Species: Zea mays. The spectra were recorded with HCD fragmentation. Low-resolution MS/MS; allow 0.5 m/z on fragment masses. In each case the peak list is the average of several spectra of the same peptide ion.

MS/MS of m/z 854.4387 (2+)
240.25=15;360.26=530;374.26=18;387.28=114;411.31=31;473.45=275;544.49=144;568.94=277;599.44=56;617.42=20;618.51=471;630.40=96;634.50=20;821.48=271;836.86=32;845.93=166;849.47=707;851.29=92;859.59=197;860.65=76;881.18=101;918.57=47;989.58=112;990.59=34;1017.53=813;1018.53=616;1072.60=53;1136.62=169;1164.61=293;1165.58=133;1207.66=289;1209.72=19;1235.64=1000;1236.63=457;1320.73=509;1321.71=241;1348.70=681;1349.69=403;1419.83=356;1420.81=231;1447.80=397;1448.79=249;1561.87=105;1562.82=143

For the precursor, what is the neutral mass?
1706.863 Da, found by subtracting 1.00728 from the m/z and multiplying the difference by 2.

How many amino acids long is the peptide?
Residues: 15.

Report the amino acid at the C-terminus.
Lysine, K.

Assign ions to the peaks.
ion	m/z
y3 +VNK	360.26
y4 +L	473.45
y5 +A	544.49
y8 +PAF	859.59
b7	849.47
b9 +PA	1017.53
b10 +F	1164.61
b11 +A	1235.64
b11++	618.51
b12 +L	1348.70
b13 +V	1447.80
b14 +N	1561.87
a7	821.48
a8	918.57
a9	989.58
a10	1136.62
a11	1207.66
a13	1419.83
y12-NH3 or a12	1320.73
y8 isotope	860.65
b9 isotope	1018.53
b10 isotope	1165.58
b11 isotope	1236.63
b12 isotope	1349.69
b13 isotope	1448.79

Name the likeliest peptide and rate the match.
VRDEEGYPAFALVNK
Confidence: secure, 99%

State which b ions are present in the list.
b7, b9, b10, b11, b12, b13 and b14.

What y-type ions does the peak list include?
y3, y4, y5 and y8.

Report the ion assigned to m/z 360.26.
It is y3 at m/z 360.26: the last 3 residues (VNK), charge 1+.

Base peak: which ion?
m/z 1235.64 is due to b11, that is, the first 11 residues (VRDEEGYPAFA), charge 1+.